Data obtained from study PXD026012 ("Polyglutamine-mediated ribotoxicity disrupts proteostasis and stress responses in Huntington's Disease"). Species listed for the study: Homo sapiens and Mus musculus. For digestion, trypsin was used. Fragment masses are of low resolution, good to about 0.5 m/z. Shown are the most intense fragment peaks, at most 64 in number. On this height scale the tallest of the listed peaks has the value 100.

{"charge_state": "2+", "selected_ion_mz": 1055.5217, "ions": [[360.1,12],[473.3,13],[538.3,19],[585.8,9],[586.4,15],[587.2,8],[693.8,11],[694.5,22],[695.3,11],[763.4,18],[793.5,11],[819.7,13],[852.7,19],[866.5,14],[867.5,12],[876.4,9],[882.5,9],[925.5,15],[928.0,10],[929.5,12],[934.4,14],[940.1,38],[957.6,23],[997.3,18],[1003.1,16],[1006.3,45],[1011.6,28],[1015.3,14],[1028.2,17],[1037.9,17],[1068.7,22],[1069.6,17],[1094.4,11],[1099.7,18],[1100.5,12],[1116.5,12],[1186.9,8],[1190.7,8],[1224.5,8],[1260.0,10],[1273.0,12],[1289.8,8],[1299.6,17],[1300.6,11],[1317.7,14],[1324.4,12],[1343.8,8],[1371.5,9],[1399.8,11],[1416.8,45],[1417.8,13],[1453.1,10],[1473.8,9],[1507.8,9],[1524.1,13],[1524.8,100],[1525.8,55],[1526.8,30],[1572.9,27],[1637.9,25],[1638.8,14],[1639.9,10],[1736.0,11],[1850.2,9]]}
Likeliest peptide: unidentified